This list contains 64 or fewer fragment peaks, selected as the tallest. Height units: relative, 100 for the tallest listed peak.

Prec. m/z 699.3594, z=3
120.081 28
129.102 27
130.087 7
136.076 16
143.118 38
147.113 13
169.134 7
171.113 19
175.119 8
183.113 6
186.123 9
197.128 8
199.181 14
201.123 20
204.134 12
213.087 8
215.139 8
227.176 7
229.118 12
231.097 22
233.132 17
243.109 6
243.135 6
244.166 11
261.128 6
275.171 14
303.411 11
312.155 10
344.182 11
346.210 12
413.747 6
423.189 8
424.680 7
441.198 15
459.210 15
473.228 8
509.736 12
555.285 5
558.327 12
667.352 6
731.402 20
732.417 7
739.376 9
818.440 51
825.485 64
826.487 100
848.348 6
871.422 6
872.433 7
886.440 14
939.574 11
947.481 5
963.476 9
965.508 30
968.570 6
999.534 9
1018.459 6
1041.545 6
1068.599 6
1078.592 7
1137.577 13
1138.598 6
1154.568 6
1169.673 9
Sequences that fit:
1. AVNQDKTNM[+15.9949]LFSGTNIAAGK | good
Chemical formula: C88H146N26O31S
Theoretical neutral mass: 2095.0368 Da
Error: +9.3 ppm
Matched intensity: 37%
Cleavages seen: 10 of 19
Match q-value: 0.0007
Source protein: Calcium-transporting ATPase (Ca-P60A, A0A2B4S9X5)
Organism: Stylophora pistillata
Precursor neutral mass: 2095.056 Da
Residues whose order the peaks leave open: A1-V2, N3-N8, G13-I16
Peaks accounted for: 147.113 = y(1) +K; 204.134 = y(2) +G; 275.171 = y(3) +A; 346.210 = y(4) +A; 731.402 = y(8); 818.440 = y(9) +S; 965.508 = y(10) +F; 1078.592 = y(11) +L; 963.476 = y(18)^2; 171.113 = b(2) +AV; 871.422 = b(8); 1018.459 = b(9) +M[+15.9949]; 509.736 = b(9)^2; 129.102 = y(1)-H2O; 130.087 = y(1)-NH3; 186.123 = y(2)-H2O; 739.376 = b(7)-H2O; 143.118 = a(2); 120.081 = Imm-F

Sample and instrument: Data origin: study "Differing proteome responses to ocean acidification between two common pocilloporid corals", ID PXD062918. Sample species: Stylophora pistillata. Experimental condition: material: whole body tissue; treatment: seawater pCO2 ~480 ppm (control); time: 62 days; medium: seawater at 28 C; method: Q Exactive HF, label-free. The protein sample was treated with trypsin for digestion. The fragmentation method was HCD.